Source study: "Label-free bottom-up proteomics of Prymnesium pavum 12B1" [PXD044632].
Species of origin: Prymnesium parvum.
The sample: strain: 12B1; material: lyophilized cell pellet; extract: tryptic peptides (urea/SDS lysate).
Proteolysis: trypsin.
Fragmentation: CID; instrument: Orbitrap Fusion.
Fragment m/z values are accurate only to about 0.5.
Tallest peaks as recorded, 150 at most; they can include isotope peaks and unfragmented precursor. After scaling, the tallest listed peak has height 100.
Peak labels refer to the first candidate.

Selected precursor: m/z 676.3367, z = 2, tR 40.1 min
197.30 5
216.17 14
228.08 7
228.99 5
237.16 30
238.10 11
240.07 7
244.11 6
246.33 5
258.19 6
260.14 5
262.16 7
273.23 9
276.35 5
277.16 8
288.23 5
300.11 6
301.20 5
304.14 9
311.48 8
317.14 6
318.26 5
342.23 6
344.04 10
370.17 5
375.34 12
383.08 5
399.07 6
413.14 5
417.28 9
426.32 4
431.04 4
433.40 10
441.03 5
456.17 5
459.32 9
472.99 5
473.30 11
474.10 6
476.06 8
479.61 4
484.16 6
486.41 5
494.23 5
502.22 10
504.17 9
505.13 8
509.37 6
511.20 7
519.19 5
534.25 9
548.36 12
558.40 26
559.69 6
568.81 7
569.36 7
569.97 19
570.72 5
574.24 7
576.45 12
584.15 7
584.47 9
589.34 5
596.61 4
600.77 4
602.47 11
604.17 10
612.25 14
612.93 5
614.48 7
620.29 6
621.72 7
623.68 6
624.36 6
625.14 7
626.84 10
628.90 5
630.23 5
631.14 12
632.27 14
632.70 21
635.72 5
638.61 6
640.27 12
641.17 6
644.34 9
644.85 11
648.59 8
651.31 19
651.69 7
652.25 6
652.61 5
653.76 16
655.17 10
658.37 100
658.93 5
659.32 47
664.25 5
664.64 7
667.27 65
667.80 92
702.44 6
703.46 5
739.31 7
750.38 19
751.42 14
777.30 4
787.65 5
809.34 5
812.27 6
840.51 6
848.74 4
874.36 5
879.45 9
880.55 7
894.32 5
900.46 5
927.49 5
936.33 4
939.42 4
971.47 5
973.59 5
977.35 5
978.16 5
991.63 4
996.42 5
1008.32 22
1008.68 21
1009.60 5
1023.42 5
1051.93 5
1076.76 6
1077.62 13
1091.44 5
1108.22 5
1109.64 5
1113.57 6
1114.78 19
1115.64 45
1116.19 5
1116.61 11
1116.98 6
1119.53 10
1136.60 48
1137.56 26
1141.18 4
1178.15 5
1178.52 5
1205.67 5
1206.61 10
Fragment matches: {"375.34": "y3", "504.17": "y4", "651.31": "y5", "750.38": "y6", "879.45": "y7", "1136.60": "y9", "216.17": "b2", "473.30": "b4", "1205.67": "b10", "258.19": "y2-H2O", "1119.53": "y9-NH3", "456.17": "b4-NH3", "667.80": "precursor-H2O^2+", "1137.56": "y9 isotope"}
Peptide: SKQEEVFEVEK, high, 99%
PTMs: none; Elemental formula: C59H94N14O22; Theoretical neutral mass: 1350.6667 Da; Mass error: -5.8 ppm; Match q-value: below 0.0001; Source protein: SKP1-like protein (AB1Y20_021350, A0AB34JLA3); Protein positions: 72-82; Neutral mass: 1350.659 Da; Residues whose order the peaks leave open: S1-K2, Q3-E4, V9-E10